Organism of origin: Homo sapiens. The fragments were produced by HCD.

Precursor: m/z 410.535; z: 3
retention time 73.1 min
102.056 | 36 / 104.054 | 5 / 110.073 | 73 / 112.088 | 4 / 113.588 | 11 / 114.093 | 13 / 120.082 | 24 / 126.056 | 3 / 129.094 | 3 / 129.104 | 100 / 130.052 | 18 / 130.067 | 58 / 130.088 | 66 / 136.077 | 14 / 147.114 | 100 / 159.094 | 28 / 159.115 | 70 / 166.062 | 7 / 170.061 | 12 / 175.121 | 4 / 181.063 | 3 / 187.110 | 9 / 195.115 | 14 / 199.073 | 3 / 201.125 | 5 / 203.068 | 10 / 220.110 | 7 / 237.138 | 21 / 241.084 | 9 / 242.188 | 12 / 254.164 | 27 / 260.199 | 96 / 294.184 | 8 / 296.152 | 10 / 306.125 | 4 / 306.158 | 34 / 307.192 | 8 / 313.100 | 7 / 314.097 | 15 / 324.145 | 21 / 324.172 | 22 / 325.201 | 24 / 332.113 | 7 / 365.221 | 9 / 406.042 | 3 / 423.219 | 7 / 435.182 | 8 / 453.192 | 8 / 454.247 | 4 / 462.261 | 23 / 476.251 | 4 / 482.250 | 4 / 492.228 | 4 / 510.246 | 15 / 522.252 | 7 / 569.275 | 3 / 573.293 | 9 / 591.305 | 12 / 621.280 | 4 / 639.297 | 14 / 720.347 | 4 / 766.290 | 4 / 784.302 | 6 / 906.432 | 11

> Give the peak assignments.
- y1 +K, 147.11
- y2 +I, 260.20
- y4 +SD, 462.26
- y5 +E, 591.31
- y5(2+), 296.15
- y6 +E, 720.35
- y7 +W, 906.43
- y8(2+) +H, 522.25
- b2 +SV, 187.11
- b3 +H, 324.17
- b4 +W, 510.25
- b5 +E, 639.30
- y1-H2O, 129.10
- y1-NH3, 130.09
- y2-H2O, 242.19
- y5-H2O, 573.29
- b3-H2O, 306.16
- b5-H2O, 621.28
- a2, 159.12
- SD internal, 203.07
- VH internal, 237.14
- ESD internal, 332.11
- VHW internal, 423.22
- HWE-H2O internal, 435.18
- HWE internal, 453.19
- imm. E, 102.06
- imm. H, 110.07
- imm. W, 159.09

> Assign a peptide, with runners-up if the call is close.
SVHWEESDIK
Assignment confidence: 0.99
Runners-up: nothing close